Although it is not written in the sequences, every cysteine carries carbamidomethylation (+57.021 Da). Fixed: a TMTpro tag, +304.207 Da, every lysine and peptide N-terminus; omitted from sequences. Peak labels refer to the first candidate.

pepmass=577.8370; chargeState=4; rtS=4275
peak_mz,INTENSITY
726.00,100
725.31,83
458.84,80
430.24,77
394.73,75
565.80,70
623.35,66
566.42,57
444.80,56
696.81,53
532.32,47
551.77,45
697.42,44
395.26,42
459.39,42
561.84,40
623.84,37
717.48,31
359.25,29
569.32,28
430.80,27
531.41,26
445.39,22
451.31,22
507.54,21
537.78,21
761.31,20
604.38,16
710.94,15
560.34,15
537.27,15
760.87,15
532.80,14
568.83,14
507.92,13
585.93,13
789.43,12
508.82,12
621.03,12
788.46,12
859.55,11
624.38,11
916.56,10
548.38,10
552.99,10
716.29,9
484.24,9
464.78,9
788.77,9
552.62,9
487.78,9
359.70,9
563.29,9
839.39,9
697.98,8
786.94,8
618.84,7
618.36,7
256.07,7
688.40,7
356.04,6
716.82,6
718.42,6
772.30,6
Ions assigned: {"y_5^2": 444.80, "y_8^2 +GGQ": 565.80, "y_9^2 +D": 623.35, "y_10^2 +F": 696.81, "y_11^2 +G": 725.31, "y_11^3": 484.24, "y_12^2 +A": 761.31, "y_12^3": 507.92, "y_14^3 +IA": 569.32, "b_3 +VTV": 604.38, "b_4 +I": 717.48, "b_5 +A": 788.46, "b_6 +A": 859.55, "b_7 +G": 916.56, "b_8^2 +F": 532.32, "b_10^2 +DG": 618.84, "b_12^2 +GQ": 710.94, "b_4+i": 718.42}
Putative peptide: VTVIAAGFDGGQPPSKR
Match probability: 99%
Also possible: n/a
Mods: only the fixed ones | Theoretical neutral mass: 2307.3196 Da | Mass error: -0.3 ppm | Backbone bonds with an ion: 9 of 16 | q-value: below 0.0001 | Protein match: Cell division protein FtsZ (ftsZ, A0A291Q5K3) | Protein positions: 305-321 | Order taken from the database: V1-V3, G11-Q12, P13-R17

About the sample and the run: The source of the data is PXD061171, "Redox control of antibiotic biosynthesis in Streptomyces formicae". Derived from Streptomyces formicae. Experimental condition: material: whole-cell biomass; medium: SFM agar; time: 5 days growth. The protease here was trypsin. Fragmentation was carried out by CID, with Orbitrap Eclipse as the instrument. Fragment m/z values are accurate only to about 0.5.